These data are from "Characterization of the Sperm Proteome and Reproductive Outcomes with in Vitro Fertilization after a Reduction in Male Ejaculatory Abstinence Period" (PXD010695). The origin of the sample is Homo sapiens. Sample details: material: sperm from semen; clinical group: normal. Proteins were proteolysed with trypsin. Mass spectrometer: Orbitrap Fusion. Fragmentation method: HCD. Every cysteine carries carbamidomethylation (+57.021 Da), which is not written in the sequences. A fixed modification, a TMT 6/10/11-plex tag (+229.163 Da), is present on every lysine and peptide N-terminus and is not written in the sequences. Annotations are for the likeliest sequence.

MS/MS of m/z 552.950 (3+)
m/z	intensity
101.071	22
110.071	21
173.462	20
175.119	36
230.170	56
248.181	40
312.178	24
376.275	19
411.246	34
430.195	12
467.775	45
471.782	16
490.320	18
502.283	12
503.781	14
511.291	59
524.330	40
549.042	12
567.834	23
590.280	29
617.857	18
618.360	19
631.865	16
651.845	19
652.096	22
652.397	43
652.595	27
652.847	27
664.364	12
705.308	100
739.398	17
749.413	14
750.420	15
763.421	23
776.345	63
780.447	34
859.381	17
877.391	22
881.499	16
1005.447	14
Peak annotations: y1+ (175.119) | y2+ (312.178) | y3+ (411.246) | y4+ (524.330) | y6+ (780.447) | y7+ (881.499) | b3+ (590.280) | b4+ (705.308) | b5+ (776.345) | b6+ (877.391) | b7+ (1005.447) | y6-NH3+ (763.421) | b6-H2O+ (859.381) | imm Q (101.071) | imm H (110.071) | cleaved tag (230.170)
First choice: MNDDATQQLVHR
Reliability: 99%
Elemental formula: C65[13C]4H114N21[15N]O23S
Explained intensity: 51%
Cleavages seen: 9 of 11
Protein: Copine-4 (CPNE4, Q96A23)
Observed mass: 1655.828 Da